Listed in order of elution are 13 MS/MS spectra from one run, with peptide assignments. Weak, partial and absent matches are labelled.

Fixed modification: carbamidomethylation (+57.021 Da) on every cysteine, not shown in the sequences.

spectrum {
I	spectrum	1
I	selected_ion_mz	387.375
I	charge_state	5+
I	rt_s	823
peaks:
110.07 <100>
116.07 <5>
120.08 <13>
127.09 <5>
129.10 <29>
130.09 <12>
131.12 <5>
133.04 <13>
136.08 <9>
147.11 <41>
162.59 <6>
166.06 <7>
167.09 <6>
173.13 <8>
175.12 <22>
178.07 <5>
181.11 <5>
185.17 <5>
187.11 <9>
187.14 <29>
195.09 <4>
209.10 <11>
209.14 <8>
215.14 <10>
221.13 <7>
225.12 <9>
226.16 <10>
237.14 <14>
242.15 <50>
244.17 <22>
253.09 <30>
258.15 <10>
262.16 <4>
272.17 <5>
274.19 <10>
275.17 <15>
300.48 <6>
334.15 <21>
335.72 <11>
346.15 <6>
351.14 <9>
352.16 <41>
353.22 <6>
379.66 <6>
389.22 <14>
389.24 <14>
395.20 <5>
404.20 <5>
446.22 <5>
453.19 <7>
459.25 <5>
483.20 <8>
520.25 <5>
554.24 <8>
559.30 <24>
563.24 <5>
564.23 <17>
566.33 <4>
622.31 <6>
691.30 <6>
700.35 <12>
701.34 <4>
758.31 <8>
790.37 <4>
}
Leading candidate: HDVMAHVHTFGHCCPK (99%)
Mods: only the fixed ones; Chemical formula: C82H121N27O22S3; Protein: Adenylosuccinate lyase (ADSL, P30566)
Labelled peaks: H immonium (110.07), F immonium (120.08), y1-H2O (129.10), y1-NH3 (130.09), C(cam) immonium (133.04), y1 (147.11), int. GH-CO (167.09), int. AH-CO (181.11), int. GH (195.09), int. AH (209.10), int. HV-CO (209.14), y2-H2O (226.16), int. HV (237.14), y2 (244.17), b2 (253.09), b3-H2O (334.15), b6++ (346.15), y5++ (351.14), b3 (352.16), y6++ (379.66), y3 (404.20), y7++ (453.19), b4 (483.20), b5 (554.24), y9-H2O++ (563.24), y4 (564.23), b6 (691.30), y6 (758.31), b7 (790.37)

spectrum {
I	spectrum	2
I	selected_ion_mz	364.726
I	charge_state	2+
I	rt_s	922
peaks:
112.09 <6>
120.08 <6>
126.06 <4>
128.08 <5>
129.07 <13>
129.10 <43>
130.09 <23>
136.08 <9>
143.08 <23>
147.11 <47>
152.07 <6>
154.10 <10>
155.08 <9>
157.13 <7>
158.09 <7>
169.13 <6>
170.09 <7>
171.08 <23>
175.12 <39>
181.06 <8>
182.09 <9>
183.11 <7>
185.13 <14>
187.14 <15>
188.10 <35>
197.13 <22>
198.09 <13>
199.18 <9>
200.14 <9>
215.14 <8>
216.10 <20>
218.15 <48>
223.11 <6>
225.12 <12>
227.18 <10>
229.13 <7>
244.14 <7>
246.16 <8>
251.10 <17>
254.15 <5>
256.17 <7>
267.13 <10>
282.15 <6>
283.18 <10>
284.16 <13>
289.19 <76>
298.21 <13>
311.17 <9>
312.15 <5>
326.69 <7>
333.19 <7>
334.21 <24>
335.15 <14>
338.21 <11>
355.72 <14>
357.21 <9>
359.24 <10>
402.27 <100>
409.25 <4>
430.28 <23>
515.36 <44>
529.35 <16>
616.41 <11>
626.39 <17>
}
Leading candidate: QAVALAR (90%)
Mods: none; Chemical formula: C31H57N11O9
Labelled peaks: R-NH3 immonium (112.09), y1-NH3 (158.09), y1 (175.12), b2-H2O (182.09), y2-NH3 (229.13), y2 (246.16), b3-NH3 (282.15), parent-H2O++ (355.72), y3 (359.24), y4 (430.28), y5 (529.35)

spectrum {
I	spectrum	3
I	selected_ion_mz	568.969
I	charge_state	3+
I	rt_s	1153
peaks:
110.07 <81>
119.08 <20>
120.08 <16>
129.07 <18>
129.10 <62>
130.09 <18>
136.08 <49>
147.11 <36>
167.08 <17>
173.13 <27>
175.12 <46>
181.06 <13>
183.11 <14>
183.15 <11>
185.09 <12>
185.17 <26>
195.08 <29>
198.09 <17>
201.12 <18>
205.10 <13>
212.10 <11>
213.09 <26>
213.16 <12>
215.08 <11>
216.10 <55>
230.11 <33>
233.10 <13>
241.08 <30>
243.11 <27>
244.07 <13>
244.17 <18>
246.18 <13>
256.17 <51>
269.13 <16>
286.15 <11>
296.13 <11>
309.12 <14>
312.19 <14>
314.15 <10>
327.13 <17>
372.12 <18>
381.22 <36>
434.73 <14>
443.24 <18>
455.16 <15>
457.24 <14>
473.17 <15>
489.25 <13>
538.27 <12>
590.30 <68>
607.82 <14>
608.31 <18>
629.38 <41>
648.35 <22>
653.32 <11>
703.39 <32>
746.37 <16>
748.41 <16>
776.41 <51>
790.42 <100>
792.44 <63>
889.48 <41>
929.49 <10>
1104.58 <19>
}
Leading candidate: IRTYNQHYNNLLR (90%)
Mods: none; Chemical formula: C75H117N25O21; Protein: Stimulator of interferon genes protein (STING1, Q86WV6)
Labelled peaks: H immonium (110.07), Y immonium (136.08), y1 (175.12), b7++ (457.24), y5 (629.38), b5 (648.35), a6 (748.41), b6 (776.41), y6 (792.44), y7 (929.49)

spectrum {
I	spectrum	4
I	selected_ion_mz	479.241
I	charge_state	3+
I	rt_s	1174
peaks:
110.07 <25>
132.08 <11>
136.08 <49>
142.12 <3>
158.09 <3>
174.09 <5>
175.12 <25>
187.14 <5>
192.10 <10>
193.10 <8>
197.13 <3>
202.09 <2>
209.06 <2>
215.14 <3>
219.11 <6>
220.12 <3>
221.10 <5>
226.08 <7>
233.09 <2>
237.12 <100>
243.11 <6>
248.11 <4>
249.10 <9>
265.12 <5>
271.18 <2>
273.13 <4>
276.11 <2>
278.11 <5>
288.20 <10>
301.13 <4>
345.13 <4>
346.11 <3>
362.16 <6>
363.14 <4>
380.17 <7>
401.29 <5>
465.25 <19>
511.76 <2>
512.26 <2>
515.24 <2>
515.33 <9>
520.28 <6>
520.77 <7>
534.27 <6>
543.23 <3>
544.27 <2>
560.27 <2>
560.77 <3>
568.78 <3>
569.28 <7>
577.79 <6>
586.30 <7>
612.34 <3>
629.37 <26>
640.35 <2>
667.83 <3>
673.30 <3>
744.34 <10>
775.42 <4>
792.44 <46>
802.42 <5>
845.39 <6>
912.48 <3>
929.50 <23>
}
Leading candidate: TYNQHYNNLLR (99%)
Mods: none; Chemical formula: C63H94N20O19; Protein: Stimulator of interferon genes protein (STING1, Q86WV6)
Labelled peaks: H immonium (110.07), Y immonium (136.08), y1-NH3 (158.09), y1 (175.12), a2 (237.12), int. NQ (243.11), b2 (265.12), y2-NH3 (271.18), int. HY-CO (273.13), int. YN (278.11), y2 (288.20), int. HY (301.13), int. NQH (380.17), y3 (401.29), y7++ (465.25), y4 (515.33), y8-NH3++ (520.77), int. YNQH (543.23), y9-NH3++ (577.79), y9++ (586.30), y5-NH3 (612.34), y5 (629.37), y10++ (667.83), y6-NH3 (775.42), y6 (792.44), y7-NH3 (912.48), y7 (929.50)

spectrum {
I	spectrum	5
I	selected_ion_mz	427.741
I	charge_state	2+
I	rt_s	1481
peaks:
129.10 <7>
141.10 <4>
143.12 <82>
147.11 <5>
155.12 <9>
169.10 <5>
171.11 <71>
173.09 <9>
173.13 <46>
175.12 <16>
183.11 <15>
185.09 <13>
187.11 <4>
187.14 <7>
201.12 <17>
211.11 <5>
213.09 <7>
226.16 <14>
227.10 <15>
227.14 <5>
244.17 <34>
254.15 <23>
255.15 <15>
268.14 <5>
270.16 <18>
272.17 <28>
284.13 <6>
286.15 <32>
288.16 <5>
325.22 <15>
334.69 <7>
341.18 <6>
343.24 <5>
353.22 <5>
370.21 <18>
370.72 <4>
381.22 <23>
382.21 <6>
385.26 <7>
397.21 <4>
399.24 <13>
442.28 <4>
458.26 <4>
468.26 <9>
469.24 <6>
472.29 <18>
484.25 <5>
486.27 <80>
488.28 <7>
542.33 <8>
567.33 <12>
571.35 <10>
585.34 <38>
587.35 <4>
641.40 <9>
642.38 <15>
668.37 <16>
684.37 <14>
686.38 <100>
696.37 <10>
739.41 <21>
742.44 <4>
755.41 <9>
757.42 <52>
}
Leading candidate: DPALDVPK (90%)
Mods: none; Chemical formula: C38H63N9O13; Protein: Inhibitor of nuclear factor kappa-B kinase subunit epsilon (IKBKE, Q14164)
Labelled peaks: y1-H2O (129.10), y1 (147.11), a2 (185.09), b2 (213.09), y2-H2O (226.16), y2-NH3 (227.14), y2 (244.17), b3 (284.13), y3-H2O (325.22), y3 (343.24), b4 (397.21), y4 (458.26), y6 (642.38)

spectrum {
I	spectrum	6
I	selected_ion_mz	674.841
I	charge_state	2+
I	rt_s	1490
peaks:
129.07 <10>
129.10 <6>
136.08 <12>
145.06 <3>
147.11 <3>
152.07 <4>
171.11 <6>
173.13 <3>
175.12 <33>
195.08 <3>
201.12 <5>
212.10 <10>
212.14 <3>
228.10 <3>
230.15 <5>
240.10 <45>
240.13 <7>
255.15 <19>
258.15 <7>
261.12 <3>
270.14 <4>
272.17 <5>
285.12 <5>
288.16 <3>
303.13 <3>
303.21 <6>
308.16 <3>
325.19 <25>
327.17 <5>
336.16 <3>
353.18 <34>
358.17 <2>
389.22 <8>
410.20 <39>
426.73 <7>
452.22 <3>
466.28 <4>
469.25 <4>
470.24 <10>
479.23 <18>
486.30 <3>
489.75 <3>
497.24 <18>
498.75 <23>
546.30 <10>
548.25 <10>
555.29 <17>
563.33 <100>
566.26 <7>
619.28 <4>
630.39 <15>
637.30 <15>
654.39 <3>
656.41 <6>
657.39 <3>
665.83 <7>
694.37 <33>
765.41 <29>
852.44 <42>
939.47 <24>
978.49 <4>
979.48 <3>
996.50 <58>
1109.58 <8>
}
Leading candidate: (-17.03)-QQIGSSAMPYKR (99%)
Mods: cyclisation to pyroglutamate on the N-terminus; Chemical formula: C58H93N17O18S; Protein: Adenylosuccinate lyase (ADSL, P30566)
Labelled peaks: Y immonium (136.08), int. GS (145.06), int. IG (171.11), y1 (175.12), a2 (212.10), b2 (240.10), int. IGS-H2O (240.13), int. IGS (258.15), int. PY (261.12), int. GSSA (303.13), y2 (303.21), a3 (325.19), b3-NH3 (336.16), b3 (353.18), int. PYK (389.22), b4 (410.20), y7++ (426.73), y3 (466.28), a5 (469.25), y8++ (470.24), b5-H2O (479.23), y9-H2O++ (489.75), b5 (497.24), y9++ (498.75), y4-NH3 (546.30), y10++ (555.29), y4 (563.33), b6-H2O (566.26), b7-H2O (637.30), parent-H2O++ (665.83), y5 (694.37), y6 (765.41), y7 (852.44), y8 (939.47), y9-H2O (978.49), y9 (996.50), y10 (1109.58)

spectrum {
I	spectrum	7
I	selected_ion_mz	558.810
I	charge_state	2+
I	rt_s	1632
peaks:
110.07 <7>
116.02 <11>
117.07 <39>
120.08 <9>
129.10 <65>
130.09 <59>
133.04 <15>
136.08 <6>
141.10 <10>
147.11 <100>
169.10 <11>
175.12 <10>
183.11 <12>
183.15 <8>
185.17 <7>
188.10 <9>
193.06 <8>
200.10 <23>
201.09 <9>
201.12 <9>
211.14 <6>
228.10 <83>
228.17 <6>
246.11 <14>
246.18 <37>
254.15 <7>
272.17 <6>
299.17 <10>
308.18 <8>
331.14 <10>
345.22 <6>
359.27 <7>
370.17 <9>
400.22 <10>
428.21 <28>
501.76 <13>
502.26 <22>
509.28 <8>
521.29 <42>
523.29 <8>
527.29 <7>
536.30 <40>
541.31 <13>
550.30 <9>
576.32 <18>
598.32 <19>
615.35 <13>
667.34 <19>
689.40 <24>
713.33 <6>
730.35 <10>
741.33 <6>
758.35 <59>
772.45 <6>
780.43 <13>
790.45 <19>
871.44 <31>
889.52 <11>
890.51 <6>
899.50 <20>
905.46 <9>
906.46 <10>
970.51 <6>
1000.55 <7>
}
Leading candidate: unknown

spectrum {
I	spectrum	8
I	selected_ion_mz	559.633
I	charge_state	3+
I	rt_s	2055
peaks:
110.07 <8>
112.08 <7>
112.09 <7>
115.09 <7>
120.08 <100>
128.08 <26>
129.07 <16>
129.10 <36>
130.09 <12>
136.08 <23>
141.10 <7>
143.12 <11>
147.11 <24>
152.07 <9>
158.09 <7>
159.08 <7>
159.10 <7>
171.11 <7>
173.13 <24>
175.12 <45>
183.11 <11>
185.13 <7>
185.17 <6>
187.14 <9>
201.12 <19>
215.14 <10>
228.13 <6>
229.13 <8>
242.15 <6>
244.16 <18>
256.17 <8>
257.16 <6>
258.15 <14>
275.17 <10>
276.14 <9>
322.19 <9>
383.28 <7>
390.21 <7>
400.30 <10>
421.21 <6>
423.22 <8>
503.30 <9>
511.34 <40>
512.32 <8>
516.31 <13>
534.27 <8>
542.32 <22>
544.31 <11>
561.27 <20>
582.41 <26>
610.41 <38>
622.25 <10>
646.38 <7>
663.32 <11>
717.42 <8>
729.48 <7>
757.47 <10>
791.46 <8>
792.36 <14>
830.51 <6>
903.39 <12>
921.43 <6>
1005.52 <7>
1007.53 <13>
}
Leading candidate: RLLQVFQEECVQK (99%)
Mods: only the fixed ones; Chemical formula: C73H121N21O22S; Protein: Inhibitor of nuclear factor kappa-B kinase subunit epsilon (IKBKE, Q14164)
Labelled peaks: R-NH3 immonium (112.09), F immonium (120.08), y1-H2O (129.10), y1-NH3 (130.09), y1 (147.11), b4++ (256.17), y2-H2O (257.16), y2-NH3 (258.15), y2 (275.17), b3 (383.28), b4 (511.34), y4 (534.27), a5 (582.41), b5 (610.41), y5 (663.32), a6 (729.48), b6 (757.47), y6 (792.36), y7-NH3 (903.39)

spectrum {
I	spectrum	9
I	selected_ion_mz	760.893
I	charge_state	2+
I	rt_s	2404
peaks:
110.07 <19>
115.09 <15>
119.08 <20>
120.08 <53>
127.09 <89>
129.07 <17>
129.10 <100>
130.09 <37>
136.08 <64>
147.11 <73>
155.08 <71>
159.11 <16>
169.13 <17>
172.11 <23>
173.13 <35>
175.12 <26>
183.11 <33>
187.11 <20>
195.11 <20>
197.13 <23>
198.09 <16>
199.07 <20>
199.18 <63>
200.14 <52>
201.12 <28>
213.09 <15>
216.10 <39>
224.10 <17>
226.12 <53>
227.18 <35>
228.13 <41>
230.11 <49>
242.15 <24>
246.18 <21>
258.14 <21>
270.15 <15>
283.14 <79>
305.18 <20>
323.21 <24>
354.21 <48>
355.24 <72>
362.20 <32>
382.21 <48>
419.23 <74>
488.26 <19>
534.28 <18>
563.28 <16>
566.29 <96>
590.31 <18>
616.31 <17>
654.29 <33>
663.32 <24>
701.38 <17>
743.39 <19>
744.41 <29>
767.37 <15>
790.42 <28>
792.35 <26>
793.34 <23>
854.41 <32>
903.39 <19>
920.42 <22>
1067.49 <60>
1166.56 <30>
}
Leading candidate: LLQVFQEECVQK (99%)
Mods: only the fixed ones; Chemical formula: C67H109N17O21S; Protein: Inhibitor of nuclear factor kappa-B kinase subunit epsilon (IKBKE, Q14164)
Labelled peaks: F immonium (120.08), y1-H2O (129.10), y1-NH3 (130.09), y1 (147.11), a2 (199.18), b2 (227.18), y2-NH3 (258.14), b3 (355.24), y4 (534.28), y5 (663.32), y6 (792.35), y7-NH3 (903.39), y7 (920.42), y8 (1067.49), y9 (1166.56)

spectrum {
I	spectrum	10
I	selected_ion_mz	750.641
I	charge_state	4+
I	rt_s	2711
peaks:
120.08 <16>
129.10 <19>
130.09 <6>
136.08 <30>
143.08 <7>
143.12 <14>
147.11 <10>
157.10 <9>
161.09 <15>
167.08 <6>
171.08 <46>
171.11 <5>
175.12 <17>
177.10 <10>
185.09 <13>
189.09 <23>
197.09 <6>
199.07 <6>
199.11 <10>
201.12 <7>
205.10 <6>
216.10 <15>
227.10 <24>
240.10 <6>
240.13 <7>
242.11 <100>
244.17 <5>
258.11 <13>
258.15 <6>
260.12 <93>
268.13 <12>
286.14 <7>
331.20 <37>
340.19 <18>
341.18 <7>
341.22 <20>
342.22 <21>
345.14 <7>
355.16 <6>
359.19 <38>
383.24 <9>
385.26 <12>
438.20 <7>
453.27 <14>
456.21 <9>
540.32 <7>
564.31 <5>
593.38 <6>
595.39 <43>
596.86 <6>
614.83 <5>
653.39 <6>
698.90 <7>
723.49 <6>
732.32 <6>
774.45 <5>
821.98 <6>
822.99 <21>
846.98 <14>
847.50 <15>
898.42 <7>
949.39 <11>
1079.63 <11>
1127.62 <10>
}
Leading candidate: TSAVPSTSTMSQEPELLISGMEKPLPLR (90%)
Mods: none; Chemical formula: C129H219N33O44S2; Protein: Stimulator of interferon genes protein (STING1, Q86WV6)
Labelled peaks: int. AV-CO (143.12), int. PS-CO (157.10), a2 (161.09), int. PS-H2O (167.08), b2-H2O (171.08), int. AV (171.11), y1 (175.12), int. PS (185.09), b2 (189.09), int. EP-CO (199.11), int. IS (201.12), int. SQ (216.10), int. EP (227.10), int. QE-H2O (240.10), int. EK-H2O (240.13), b3-H2O (242.11), int. QE (258.11), int. EK (258.15), b3 (260.12), int. PST-H2O (268.13), int. PST (286.14), a4 (331.20), int. PEL (340.19), b4-H2O (341.18), int. SQE (345.14), int. QEP (355.16), b4 (359.19), y3 (385.26), int. PELL (453.27), y5 (595.39), y6 (723.49), y10 (1127.62)

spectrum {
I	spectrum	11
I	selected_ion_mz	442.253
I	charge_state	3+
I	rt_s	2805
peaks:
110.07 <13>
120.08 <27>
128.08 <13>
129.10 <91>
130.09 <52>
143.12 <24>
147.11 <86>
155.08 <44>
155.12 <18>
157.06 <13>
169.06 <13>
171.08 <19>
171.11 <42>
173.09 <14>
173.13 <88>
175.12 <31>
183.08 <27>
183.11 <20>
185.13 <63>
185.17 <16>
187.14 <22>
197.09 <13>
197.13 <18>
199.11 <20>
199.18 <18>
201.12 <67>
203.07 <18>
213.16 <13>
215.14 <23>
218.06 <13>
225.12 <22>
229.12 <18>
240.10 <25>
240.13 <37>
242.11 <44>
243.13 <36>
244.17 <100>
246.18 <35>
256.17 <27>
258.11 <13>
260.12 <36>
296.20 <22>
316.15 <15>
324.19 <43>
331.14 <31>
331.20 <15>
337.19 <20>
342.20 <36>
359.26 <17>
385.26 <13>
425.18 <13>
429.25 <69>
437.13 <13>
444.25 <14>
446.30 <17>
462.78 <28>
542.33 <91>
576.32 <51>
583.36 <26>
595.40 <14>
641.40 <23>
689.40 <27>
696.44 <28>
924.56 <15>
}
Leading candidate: EASIDILHSIVK (99%)
Mods: none; Chemical formula: C59H101N15O19; Protein: 26S proteasome non-ATPase regulatory subunit 11 (PSMD11, O00231)
Labelled peaks: H immonium (110.07), y1-H2O (129.10), y1-NH3 (130.09), y1 (147.11), a2 (173.09), b2-H2O (183.08), y4-NH3++ (215.14), y2 (246.18), a3 (260.12), int. SID (316.15), int. IDI (342.20), y3 (359.26), y4 (446.30), y8++ (462.78), y5 (583.36), y6 (696.44), y8 (924.56)

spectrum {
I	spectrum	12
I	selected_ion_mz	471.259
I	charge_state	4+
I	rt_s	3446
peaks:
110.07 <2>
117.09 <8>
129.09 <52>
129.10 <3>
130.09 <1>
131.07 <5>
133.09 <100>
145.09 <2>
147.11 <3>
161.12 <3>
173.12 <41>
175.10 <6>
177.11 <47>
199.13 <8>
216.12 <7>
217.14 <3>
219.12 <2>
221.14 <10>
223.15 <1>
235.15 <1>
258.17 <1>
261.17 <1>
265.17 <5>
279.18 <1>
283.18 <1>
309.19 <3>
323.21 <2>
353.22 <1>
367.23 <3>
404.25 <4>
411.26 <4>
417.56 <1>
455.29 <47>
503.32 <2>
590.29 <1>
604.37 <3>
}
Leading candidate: HLRQEEKEEVTVGSLK (90%)
Mods: none; Chemical formula: C80H136N24O28; Protein: Stimulator of interferon genes protein (STING1, Q86WV6)
Labelled peaks: H immonium (110.07), y1-H2O (129.10), y1-NH3 (130.09), y1 (147.11), a2 (223.15), y4 (404.25), y5 (503.32), b9++ (590.29), y6 (604.37)

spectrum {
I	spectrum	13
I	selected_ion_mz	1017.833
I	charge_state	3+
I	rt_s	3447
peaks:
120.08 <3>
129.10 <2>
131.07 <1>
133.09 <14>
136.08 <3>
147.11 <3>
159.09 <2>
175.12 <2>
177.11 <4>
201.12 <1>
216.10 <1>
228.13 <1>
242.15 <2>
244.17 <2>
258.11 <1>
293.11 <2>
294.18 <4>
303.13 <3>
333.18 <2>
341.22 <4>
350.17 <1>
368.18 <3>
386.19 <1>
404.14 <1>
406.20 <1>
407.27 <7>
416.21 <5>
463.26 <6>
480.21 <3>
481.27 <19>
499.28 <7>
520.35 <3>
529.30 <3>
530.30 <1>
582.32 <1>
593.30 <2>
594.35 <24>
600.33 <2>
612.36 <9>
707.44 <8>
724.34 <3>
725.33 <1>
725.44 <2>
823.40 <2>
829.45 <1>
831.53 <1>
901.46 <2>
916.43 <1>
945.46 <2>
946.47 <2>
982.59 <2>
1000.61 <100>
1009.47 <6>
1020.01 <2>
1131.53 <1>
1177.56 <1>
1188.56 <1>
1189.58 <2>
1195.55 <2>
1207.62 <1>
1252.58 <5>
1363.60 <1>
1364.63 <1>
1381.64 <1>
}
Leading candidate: STNLLAAETASLEEQLQGWGEVMLM(+15.99)ADK (98%)
Mods: oxidation on M25; Chemical formula: C130H211N33O47S2; Protein: ADP-ribosylation factor-like protein 6-interacting protein 1 (ARL6IP1, Q15041)
Labelled peaks: y1-H2O (129.10), y1 (147.11), W immonium (159.09), b3 (303.13), y3 (333.18), b4 (416.21), y4 (480.21), b5 (529.30), b6-H2O (582.32), y5 (593.30), b6 (600.33), y6 (724.34), y7 (823.40), b9 (901.46), y9-CH4SO (945.46), y9 (1009.47), y11-CH4SO (1188.56), y11-CH4SO isotope (1189.58), y10 (1195.55), y11 (1252.58), y12-NH3 (1363.60)

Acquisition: The sample originates from Homo sapiens. The study looks for proteins that interact with STING under hypoxia in a breast cancer cell line, using anti-Flag immunoprecipitation of Flag-STING followed by gel separation and LC-MS/MS. It also maps phosphorylation of purified ADSL by IKKβ in an in vitro kinase assay. The sample: strain: BT-549; material: cells; genotype: Flag-STING expression; treatment: anti-Flag immunoprecipitation. The protein sample was treated with trypsin for digestion. Mass spectrometer: LTQ Orbitrap Elite. Fragmentation method: HCD.